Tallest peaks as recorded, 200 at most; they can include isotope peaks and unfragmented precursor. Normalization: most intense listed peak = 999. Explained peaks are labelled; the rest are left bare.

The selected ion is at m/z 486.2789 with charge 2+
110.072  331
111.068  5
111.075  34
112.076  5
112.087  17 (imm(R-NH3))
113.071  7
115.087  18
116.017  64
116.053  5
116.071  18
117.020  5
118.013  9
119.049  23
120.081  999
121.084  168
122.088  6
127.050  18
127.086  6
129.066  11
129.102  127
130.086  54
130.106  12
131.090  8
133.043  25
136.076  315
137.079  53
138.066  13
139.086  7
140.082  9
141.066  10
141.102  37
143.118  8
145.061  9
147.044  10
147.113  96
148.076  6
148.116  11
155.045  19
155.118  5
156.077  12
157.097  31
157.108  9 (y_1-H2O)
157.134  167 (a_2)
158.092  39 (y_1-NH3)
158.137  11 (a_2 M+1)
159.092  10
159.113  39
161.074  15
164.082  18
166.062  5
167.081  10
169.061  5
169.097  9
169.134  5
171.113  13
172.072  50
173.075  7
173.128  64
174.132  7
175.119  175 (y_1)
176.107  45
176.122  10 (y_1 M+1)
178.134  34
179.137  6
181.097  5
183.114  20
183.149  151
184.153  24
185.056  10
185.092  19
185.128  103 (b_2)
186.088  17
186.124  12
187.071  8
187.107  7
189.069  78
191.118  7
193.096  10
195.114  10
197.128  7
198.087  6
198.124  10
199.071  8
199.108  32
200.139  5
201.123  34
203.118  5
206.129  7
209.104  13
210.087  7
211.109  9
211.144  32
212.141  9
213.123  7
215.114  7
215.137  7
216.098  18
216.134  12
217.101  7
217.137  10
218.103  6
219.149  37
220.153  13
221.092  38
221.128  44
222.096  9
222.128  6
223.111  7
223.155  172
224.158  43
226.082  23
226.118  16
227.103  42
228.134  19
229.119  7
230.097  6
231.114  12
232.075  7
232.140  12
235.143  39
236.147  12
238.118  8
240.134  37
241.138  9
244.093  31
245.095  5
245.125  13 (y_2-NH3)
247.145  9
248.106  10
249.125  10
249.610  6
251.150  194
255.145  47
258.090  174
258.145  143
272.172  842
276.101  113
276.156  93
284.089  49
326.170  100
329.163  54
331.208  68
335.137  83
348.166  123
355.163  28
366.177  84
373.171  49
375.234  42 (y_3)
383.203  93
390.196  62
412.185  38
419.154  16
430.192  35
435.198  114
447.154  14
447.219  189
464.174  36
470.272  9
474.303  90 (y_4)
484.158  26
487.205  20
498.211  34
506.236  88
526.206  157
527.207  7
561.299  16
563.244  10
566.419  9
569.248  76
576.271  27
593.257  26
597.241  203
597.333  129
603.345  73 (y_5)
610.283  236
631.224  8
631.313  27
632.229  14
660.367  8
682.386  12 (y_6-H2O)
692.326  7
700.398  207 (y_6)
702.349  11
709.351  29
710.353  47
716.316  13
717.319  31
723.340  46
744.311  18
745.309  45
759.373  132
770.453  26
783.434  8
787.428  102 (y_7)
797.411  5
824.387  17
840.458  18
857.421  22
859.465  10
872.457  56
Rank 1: ALSPEVISR
Chance of being right: 0.90
Chemical formula: C42H74N12O14; Calculated mass: 970.5447 Da; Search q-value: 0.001; Measured neutral mass: 970.543 Da; Residues the ladder does not order: A1-L2, I7-S8

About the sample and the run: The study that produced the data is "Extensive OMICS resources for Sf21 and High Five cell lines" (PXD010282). The study's record names Spodoptera frugiperda and Trichoplusia ni. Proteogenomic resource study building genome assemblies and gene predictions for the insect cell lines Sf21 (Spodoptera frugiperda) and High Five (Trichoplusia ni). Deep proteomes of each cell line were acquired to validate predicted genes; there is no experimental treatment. Sample conditions: strain: Sf21; material: cells; extract: tryptic peptides, high pH reversed-phase prefractionated; method: MaxQuant Andromeda peak list, HCD FTMS. Protease used: trypsin. The software merged each recognised isotope cluster into one peak at charge 1.